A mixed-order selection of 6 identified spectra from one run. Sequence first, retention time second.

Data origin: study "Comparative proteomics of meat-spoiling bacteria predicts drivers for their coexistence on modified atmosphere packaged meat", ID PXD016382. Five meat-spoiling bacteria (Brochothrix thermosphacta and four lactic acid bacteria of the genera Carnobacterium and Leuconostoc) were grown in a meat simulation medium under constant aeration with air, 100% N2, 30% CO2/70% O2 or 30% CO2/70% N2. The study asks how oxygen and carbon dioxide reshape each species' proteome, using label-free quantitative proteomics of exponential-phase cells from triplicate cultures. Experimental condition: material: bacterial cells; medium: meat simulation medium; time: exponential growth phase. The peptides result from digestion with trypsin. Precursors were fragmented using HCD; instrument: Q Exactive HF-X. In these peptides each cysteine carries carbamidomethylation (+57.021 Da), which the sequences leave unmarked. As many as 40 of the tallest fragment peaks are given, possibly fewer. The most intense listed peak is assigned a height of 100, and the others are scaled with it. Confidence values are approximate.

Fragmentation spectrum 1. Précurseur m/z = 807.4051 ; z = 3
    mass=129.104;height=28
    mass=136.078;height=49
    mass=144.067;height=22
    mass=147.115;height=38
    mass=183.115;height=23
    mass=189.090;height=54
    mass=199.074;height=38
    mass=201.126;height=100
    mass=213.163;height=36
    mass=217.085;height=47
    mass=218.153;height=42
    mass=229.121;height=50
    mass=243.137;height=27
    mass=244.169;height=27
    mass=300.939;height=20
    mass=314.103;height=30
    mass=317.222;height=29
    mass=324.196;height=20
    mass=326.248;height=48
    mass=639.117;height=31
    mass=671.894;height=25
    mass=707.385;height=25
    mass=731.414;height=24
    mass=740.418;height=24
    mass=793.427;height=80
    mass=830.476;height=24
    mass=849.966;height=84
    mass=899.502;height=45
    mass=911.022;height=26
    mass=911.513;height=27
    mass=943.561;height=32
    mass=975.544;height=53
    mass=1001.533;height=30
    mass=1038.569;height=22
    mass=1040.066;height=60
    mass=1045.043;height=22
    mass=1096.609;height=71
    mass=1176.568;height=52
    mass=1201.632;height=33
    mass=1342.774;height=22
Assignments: y1 at 147.115 | y2 at 218.153 | y3 at 317.222 | y9 at 1038.569 | y10 at 1201.632 | y14++ at 793.427 | y15++ at 849.966 | y16++ at 899.502 | y18++ at 1001.533 | y19++ at 1045.043 | b2 at 217.085 | y1-H2O at 129.104 | y2-NH3 at 201.126 | b2-H2O at 199.074 | b3-H2O at 314.103 | a2 at 189.090 | int VL at 213.163 | int DL at 229.121 | int EL at 243.137 | imm(Y) at 136.078
What it could be:
  DTDSGM(ox)VLGDLVYHDQELVVAK [99%]
RT: 56.1 min

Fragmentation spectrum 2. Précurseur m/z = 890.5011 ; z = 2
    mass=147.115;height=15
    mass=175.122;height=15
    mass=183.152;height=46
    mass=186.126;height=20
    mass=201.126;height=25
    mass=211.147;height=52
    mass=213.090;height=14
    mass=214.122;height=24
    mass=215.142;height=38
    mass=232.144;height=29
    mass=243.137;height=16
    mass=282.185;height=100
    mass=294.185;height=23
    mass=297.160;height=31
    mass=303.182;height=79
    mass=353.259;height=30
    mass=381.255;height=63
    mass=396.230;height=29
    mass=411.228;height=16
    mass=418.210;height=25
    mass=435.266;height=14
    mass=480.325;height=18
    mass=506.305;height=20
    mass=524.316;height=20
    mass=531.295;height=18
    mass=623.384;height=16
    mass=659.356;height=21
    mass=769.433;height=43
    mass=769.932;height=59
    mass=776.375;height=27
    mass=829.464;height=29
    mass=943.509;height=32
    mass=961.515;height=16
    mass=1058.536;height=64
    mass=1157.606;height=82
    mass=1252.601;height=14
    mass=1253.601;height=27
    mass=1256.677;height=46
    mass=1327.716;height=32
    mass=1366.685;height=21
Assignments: y1 at 175.122 | y2 at 303.182 | y3 at 418.210 | y4 at 531.295 | y5 at 659.356 | y7 at 829.464 | y8 at 943.509 | y9 at 1058.536 | y10 at 1157.606 | y11 at 1256.677 | y12 at 1327.716 | y14++ at 769.433 | b2 at 243.137 | b5 at 524.316 | b6 at 623.384 | b4-H2O at 435.266 | b5-H2O at 506.305 | a2 at 215.142 | int IP-CO at 183.152 | int IP at 211.147 | int PLA at 282.185 | int PLAV at 381.255 | int PLAVV at 480.325 | y14++ isotope at 769.932
What it could be:
  EIPLAVVDNGLQIDQR [90%]
RT: 56.4 min

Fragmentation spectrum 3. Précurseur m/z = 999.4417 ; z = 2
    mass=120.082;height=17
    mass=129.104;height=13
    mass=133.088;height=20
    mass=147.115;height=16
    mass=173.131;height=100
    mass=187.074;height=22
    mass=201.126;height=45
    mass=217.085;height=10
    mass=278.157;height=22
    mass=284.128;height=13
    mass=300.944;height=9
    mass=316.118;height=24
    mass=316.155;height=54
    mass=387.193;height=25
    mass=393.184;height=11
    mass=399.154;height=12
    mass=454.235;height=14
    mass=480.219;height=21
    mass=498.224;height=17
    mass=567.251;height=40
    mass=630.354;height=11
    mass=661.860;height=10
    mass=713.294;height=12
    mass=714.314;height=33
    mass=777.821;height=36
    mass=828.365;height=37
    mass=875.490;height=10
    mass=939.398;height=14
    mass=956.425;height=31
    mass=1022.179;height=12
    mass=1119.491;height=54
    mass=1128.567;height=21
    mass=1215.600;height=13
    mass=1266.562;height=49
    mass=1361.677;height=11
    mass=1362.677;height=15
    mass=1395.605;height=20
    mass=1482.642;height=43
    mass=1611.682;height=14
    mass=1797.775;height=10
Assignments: y1 at 147.115 | y2 at 278.157 | y3 at 393.184 | y4 at 480.219 | y5 at 567.251 | y7 at 828.365 | y8 at 956.425 | y9 at 1119.491 | y10 at 1266.562 | y11 at 1395.605 | y12 at 1482.642 | y13 at 1611.682 | b2 at 201.126 | b3 at 316.155 | b4 at 387.193 | y1-H2O at 129.104 | y8-NH3 at 939.398 | b5-H2O at 498.224 | a2 at 173.131 | int DA at 187.074 | int ES at 217.085 | int DAE at 316.118 | imm(F) at 120.082
What it could be:
  TVDAESEFYQNFSSDMK [99%]
RT: 53.2 min

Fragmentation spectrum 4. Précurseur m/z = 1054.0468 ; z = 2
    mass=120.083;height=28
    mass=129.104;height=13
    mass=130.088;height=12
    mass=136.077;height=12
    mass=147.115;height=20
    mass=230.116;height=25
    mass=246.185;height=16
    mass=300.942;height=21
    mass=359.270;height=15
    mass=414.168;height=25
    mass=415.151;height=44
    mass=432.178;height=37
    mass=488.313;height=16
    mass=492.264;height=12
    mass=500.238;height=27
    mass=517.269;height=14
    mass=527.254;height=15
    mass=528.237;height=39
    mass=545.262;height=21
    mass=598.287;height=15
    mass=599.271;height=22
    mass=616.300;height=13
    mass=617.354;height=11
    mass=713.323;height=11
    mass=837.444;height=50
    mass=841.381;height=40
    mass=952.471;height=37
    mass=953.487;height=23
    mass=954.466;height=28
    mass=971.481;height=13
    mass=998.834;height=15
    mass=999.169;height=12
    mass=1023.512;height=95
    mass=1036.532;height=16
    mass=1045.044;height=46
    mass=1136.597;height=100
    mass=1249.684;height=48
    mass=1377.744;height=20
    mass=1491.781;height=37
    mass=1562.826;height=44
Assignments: y1 at 147.115 | y2 at 246.185 | y3 at 359.270 | y4 at 488.313 | y5 at 617.354 | y7 at 837.444 | y8 at 952.471 | y9 at 1023.512 | y10 at 1136.597 | y11 at 1249.684 | y12 at 1377.744 | y13 at 1491.781 | y14 at 1562.826 | b2 at 230.116 | b4 at 432.178 | b5 at 545.262 | b6 at 616.300 | b9 at 971.481 | y1-H2O at 129.104 | y1-NH3 at 130.088 | b4-H2O at 414.168 | b4-NH3 at 415.151 | b5-H2O at 527.254 | b5-NH3 at 528.237 | b6-H2O at 598.287 | b6-NH3 at 599.271 | b7-NH3 at 713.323 | b8-NH3 at 841.381 | b9-H2O at 953.487 | b9-NH3 at 954.466 | a5 at 517.269 | prec-H2O++ at 1045.044 | imm(Y) at 136.077
What it could be:
  QTSDIANQIIADGYEELVK [99%]
RT: 62.8 min

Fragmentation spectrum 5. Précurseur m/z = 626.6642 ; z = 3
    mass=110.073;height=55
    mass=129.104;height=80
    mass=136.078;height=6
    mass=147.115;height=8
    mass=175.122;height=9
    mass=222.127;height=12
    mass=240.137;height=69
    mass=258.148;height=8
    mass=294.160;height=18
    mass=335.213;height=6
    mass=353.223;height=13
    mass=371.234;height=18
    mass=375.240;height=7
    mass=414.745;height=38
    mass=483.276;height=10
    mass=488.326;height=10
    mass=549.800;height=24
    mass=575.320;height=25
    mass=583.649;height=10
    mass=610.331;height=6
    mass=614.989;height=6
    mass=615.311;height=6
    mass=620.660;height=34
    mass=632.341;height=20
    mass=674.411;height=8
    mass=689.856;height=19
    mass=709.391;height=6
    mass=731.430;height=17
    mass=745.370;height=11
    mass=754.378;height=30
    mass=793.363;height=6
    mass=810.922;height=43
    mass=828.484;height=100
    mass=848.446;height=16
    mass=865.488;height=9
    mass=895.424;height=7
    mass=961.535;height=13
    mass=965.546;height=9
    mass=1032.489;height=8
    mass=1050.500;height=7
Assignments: y1 at 175.122 | y3 at 375.240 | y4 at 488.326 | y5 at 674.411 | y6 at 731.430 | y7 at 828.484 | y7++ at 414.745 | y8 at 965.546 | y8++ at 483.276 | y10++ at 575.320 | y11++ at 632.341 | y12++ at 689.856 | y13++ at 754.378 | y14++ at 810.922 | y15+++ at 583.649 | b2 at 258.148 | b3 at 371.234 | b5 at 615.311 | b9 at 1050.500 | y13-H2O++ at 745.370 | b2-H2O at 240.137 | b3-H2O at 353.223 | b8-H2O at 895.424 | b9-H2O at 1032.489 | prec-H2O+++ at 620.660 | imm(H) at 110.073
What it could be:
  EKIEDNPSHPGWLVTR [99%]
RT: 39.8 min

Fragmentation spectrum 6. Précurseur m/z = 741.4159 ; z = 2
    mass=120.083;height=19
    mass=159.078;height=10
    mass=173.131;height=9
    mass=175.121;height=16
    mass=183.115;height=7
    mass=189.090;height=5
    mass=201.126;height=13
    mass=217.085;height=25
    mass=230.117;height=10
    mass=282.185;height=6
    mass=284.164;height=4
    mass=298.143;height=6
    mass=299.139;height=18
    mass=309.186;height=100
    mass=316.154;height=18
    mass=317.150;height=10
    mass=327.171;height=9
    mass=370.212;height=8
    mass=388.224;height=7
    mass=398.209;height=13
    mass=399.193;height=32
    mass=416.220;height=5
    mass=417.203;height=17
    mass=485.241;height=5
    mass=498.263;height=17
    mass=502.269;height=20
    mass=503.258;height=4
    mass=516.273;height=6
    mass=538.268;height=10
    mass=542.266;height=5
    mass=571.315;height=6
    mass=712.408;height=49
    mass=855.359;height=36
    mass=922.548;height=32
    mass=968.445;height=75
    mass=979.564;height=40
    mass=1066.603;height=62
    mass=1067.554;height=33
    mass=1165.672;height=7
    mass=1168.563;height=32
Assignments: y1 at 175.121 | y4 at 502.269 | y6 at 712.408 | y8 at 922.548 | y9 at 979.564 | y10 at 1066.603 | y11 at 1165.672 | b2 at 159.078 | b3 at 230.117 | b4 at 317.150 | b5 at 416.220 | b4-H2O at 299.139 | b5-H2O at 398.209 | b6-H2O at 485.241 | b7-H2O at 542.266 | a5 at 388.224
What it could be:
  TGASVSGPIPLPTER [99%]
Likely co-fragmented peptide: TDVTVIDSDFTDR/2 at m/z 742.36, with b2 at 217.085 | b3 at 316.154 | b4 at 417.203 | b5 at 516.273 | y4 at 538.268 | y7 at 855.359 | y8 at 968.445 | y10 at 1168.563
RT: 47.7 min